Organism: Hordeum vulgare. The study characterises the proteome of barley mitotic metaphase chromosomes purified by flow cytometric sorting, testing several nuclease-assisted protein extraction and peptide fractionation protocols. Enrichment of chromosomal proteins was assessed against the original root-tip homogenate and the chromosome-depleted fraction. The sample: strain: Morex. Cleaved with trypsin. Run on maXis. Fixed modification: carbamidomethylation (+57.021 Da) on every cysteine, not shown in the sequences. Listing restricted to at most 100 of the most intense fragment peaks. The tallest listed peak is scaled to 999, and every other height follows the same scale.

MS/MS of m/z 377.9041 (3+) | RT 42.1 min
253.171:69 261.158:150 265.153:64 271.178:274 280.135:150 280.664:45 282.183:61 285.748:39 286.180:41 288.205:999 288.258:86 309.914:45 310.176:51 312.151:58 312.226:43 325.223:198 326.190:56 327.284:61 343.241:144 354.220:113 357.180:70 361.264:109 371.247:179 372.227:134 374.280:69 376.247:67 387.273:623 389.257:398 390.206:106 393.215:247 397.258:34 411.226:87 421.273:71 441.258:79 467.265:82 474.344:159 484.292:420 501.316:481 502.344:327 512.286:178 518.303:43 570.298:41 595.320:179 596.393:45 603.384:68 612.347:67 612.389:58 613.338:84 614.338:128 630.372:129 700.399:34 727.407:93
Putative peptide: KIFLENVIR (almost certain)
Modified residues: none; Mass error: +8.2 ppm; Precursor neutral mass: 1130.690 Da
Assignments: y2-NH3 = 271.18, y2 = 288.21, int. LEN = 357.18, a3 = 361.26, b3-H2O = 371.25, y6++ = 372.23, y3 = 387.27, b3 = 389.26, int. FLE = 390.21, a4 = 474.34, y4-NH3 = 484.29, y4 = 501.32, b4 = 502.34, y5-H2O = 612.35, y5-NH3 = 613.34